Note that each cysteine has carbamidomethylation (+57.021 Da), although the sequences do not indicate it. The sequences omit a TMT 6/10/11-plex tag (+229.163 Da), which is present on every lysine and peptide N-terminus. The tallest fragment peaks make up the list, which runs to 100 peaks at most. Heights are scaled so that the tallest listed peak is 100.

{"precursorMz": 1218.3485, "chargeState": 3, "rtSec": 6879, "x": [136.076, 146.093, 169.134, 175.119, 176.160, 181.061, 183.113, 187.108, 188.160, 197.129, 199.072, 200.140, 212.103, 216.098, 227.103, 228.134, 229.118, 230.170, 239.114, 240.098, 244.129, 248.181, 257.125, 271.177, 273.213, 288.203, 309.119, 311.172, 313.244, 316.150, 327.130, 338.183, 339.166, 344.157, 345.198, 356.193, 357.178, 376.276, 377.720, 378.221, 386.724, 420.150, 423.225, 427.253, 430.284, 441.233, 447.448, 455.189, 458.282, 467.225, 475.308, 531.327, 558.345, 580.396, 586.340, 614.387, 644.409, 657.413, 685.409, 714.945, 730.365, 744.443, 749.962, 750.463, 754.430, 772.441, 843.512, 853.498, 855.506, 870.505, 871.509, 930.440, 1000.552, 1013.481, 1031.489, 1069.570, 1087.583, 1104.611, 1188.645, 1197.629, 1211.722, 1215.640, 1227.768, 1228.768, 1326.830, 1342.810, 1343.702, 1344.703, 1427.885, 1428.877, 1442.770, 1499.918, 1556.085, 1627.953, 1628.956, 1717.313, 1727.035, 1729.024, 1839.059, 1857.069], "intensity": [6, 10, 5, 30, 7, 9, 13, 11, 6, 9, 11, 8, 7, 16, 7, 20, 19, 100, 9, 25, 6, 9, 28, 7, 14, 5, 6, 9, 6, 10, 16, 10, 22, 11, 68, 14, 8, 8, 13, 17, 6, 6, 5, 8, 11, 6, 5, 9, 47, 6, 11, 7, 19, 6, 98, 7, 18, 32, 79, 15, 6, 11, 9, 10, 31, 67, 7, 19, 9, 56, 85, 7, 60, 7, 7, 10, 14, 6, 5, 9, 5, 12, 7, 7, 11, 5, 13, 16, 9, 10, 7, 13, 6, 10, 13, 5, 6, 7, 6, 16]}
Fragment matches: 175.119 [y1], 288.203 [y2], 531.327 [y5], 644.409 [y6], 870.505 [y8], 1227.768 [y9], 614.387 [y9++], 1326.830 [y10], 1427.885 [y11], 749.962 [y12++], 1627.953 [y13], 1727.035 [y14], 345.198 [b1], 458.282 [b2], 586.340 [b3], 685.409 [b4], 772.441 [b5], 871.509 [b6], 1000.552 [b7], 1087.583 [b8], 1215.640 [b9], 1343.702 [b10], 1442.770 [b11], 271.177 [y2-NH3], 378.221 [y7-H2O++], 855.506 [y14-NH3++], 1839.059 [y15-NH3], 754.430 [b5-H2O], 853.498 [b6-H2O], 1069.570 [b8-H2O], 1197.629 [b9-H2O], 558.345 [a3], 657.413 [a4], 744.443 [a5], 843.512 [a6], 187.108 [internal-VS], 200.140 [internal-QV-CO], 216.098 [internal-SQ], 227.103 [internal-PE], 228.134 [internal-QV], 229.118 [internal-VE], 244.129 [internal-TAA], 257.125 [internal-QQ], 316.150 [internal-SVE], 339.166 [internal-QVE-H2O], 344.157 [internal-SQQ], 356.193 [internal-QQV], 357.178 [internal-QVE], 441.233 [internal-PELT], 230.170 [tag ion], 750.463 [y12++ iso1], 1228.768 [y9 iso1], 1344.703 [b10 iso1], 1428.877 [y11 iso1], 1628.956 [y13 iso1]
Peptide call: DLQVSVESQQVQQVEVEATVKPELTAALR
P(correct): 99%
PTMs: only the fixed ones
Backbone bonds with an ion: 22 of 28
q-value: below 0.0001
Organism: Mus musculus
Neutral mass: 3652.024 Da

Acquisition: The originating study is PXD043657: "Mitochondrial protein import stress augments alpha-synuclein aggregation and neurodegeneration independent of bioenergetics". Organism(s): Mus musculus. The sample: material: spinal cord, Triton X-100 insoluble fraction; extract: 0.5% Triton X-100 insoluble fraction. Enzyme: trypsin. Note that the instrument was Orbitrap Fusion Lumos.